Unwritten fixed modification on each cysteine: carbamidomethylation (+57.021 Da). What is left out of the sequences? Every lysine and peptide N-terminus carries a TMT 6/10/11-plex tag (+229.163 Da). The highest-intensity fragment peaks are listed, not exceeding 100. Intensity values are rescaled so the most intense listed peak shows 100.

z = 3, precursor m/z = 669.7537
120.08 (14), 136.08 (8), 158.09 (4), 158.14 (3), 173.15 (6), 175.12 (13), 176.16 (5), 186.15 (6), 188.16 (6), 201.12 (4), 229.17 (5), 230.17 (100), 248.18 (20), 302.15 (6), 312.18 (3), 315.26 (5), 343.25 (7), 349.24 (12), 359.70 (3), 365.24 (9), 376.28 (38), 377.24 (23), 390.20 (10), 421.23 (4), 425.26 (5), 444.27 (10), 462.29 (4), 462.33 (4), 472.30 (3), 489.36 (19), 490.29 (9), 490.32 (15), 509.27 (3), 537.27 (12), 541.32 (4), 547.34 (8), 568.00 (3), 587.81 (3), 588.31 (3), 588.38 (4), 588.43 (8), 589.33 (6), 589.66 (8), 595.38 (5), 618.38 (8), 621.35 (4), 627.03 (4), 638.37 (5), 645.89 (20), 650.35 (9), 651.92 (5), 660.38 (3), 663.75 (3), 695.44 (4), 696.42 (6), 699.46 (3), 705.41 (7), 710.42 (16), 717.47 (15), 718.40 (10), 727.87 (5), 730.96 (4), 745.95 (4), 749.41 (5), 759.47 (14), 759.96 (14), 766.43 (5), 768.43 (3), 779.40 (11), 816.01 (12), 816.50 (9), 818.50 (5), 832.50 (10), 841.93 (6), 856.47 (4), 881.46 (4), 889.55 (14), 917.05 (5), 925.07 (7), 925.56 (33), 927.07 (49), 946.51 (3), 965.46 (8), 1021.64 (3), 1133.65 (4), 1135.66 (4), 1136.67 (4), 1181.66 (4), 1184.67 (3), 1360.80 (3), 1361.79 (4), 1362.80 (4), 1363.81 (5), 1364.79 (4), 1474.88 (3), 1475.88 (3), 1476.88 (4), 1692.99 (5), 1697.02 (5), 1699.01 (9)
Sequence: FLGASLKDEVLK, 99%
Chemical formula: C85[13C]12H162N17[15N]3O24 | Calculated monoisotopic mass: 2006.2384 Da | Error: +0.4 ppm | Intensity explained: 45% | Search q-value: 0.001 | Neutral mass: 2006.239 Da | Order taken from the database: none
Marked peaks:
- 120.08: Imm-F
- 230.17: cleaved tag
- 349.24: a1
- 376.28: y1
- 377.24: b1
- 462.33: a2
- 489.36: y2
- 490.32: b2
- 547.34: b3
- 588.38: b7²⁺
- 588.43: y3
- 595.38: y6²⁺
- 618.38: b4
- 645.89: b8²⁺
- 651.92: y7²⁺
- 663.75: p-H2O³⁺
- 695.44: y8²⁺
- 699.46: y4-H2O
- 705.41: b5
- 710.42: b9²⁺
- 717.47: y4
- 730.96: y9²⁺
- 759.47: y10²⁺
- 759.96: b10²⁺
- 816.01: y11²⁺
- 818.50: b6
- 832.50: y5

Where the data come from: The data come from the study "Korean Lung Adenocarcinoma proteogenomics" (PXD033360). The sample under study is from Homo sapiens. Sample details: material: lung tissue; clinical group: never-smoker lung adenocarcinoma without EGFR or ALK alteration; extract: tryptic peptides, high-pH reversed-phase fraction, global proteome; fraction: 23. Proteins were subjected to digestion with trypsin. How were the spectra acquired? On Q Exactive, using HCD.